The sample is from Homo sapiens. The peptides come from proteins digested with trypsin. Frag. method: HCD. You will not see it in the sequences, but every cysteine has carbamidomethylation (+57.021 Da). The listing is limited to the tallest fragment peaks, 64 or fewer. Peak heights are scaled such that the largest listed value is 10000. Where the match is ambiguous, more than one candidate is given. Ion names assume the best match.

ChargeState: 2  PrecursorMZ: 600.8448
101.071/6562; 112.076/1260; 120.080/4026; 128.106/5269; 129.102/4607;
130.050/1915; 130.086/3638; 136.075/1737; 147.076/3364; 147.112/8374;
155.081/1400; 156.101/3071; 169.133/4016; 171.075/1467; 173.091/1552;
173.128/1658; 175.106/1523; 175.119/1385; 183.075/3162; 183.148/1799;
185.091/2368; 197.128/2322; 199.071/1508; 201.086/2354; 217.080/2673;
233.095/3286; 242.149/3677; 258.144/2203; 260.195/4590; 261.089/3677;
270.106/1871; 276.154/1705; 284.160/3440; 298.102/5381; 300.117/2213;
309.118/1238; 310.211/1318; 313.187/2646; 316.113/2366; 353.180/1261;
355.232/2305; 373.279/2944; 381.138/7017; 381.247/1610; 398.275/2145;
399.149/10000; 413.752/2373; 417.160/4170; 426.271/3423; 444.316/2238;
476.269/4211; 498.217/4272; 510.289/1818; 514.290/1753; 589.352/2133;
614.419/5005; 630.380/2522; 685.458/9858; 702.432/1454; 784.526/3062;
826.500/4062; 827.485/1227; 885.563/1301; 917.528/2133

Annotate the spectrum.
129.102 (y1-H2O), 130.086 (y1-NH3), 147.112 (y1), 173.091 (a2), 183.075 (b2-H2O), 201.086 (b2), 242.149 (internal AGL), 260.195 (y2), 298.102 (b3-H2O), 313.187 (internal AGLA), 316.113 (b3), 355.232 (internal GLAL), 373.279 (y3), 399.149 (b4-H2O), 417.160 (b4), 444.316 (y4), 498.217 (b5-H2O), 614.419 (y6), 685.458 (y7), 784.526 (y8)

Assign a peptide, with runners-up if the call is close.
1. [Acetyl]-GTDTVAGLALIK (prob. 0.99)

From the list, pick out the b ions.
b2, b3 and b4.